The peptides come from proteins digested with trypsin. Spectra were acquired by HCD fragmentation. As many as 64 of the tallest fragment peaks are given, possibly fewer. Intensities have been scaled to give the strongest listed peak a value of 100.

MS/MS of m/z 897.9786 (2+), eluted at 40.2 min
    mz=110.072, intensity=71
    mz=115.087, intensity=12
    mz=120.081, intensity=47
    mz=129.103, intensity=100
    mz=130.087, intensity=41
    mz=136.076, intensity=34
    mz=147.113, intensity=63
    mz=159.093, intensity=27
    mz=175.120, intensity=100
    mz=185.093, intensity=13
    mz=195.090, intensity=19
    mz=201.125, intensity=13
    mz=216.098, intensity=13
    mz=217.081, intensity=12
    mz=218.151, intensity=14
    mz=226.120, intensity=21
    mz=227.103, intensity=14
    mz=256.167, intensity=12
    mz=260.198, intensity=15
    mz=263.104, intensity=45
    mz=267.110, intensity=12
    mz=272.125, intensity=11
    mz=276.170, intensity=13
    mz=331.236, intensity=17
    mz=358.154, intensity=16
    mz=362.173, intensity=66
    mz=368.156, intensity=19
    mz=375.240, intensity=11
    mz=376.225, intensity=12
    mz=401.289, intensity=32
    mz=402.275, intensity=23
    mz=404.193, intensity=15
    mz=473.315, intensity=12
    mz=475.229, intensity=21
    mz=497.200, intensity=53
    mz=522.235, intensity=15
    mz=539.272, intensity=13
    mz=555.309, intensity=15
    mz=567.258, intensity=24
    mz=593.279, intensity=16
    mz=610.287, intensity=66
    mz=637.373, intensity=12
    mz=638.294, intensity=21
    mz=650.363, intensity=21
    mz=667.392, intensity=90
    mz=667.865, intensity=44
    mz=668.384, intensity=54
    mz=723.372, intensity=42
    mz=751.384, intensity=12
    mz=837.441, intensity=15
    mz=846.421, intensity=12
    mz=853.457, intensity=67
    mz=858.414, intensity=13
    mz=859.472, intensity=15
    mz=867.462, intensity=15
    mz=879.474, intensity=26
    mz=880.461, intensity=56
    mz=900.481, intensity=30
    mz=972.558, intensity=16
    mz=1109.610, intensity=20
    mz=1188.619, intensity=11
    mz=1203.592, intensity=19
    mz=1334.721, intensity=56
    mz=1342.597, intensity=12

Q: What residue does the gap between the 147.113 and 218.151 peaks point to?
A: The observed gap, 71.038, agrees with the residue mass of alanine (A), 71.037.

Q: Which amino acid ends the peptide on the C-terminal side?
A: K, lysine.

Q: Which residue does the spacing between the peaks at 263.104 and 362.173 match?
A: Peak-to-peak difference 99.069; matches valine (V), residue mass 99.068.

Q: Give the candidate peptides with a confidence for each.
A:
- FDVVPQHIQNQLSAAK (prob. 99%)

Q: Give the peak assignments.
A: 110.072 = imm(H), 120.081 = imm(F), 129.103 = y1-H2O, 130.087 = y1-NH3, 147.113 = y1, 201.125 = y2-NH3, 218.151 = y2, 263.104 = b2, 362.173 = b3, 376.225 = y4, 555.309 = y10++, 667.865 = y12++, 859.472 = y8, 972.558 = y9, 1109.610 = y10, 1334.721 = y12